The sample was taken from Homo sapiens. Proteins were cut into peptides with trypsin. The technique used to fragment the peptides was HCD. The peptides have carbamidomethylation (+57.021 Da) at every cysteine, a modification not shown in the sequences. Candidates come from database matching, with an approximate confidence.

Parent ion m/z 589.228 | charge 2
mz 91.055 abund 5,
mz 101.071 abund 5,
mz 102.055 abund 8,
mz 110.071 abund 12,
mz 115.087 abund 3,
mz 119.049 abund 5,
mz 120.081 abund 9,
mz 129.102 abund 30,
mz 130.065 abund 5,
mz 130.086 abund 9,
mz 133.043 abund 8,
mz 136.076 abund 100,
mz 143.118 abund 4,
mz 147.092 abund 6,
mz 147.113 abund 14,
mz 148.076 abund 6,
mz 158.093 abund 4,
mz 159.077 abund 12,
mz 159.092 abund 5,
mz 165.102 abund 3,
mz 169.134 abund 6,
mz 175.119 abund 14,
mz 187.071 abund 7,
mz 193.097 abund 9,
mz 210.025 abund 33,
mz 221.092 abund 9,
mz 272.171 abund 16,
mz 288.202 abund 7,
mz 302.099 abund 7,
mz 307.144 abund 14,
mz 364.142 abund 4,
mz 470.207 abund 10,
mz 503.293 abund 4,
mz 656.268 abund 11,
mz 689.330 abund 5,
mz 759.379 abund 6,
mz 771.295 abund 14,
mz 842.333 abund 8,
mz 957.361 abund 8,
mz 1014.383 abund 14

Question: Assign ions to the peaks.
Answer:
| m/z | ion |
|---|---|
| 136.076 | immonium Y |
| 129.102 | y1-H2O |
| 147.113 | y1 |
| 1014.383 | y9 |
| 771.295 | y6 |
| 307.144 | y2 |
| 159.077 | internal N[+0.9840]A-CO |
| 656.268 | y5 |
| 470.207 | y3 |
| 193.097 | a2 |
| 221.092 | b2 |
| 130.086 | y1-NH3 |
| 133.043 | immonium C(cam) |
| 102.055 | immonium E |
| 842.333 | y7 |
| 957.361 | y8 |
| 187.071 | internal N[+0.9840]A |
| 302.099 | internal N[+0.9840]AD |

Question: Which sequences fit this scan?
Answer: {"YGN[+0.9840]ADGEYCK": "99%"}

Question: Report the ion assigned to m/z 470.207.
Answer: At m/z 470.207 the ion is y3, which denotes the last 3 residues (YCK), charge 1+.

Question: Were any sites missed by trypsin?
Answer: No missed cleavages.

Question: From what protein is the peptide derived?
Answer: 72 kDa type IV collagenase (MMP2, P08253), residues 225 to 234.

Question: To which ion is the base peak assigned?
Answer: Peak at m/z 136.076, assigned immonium Y: the immonium ion of tyrosine.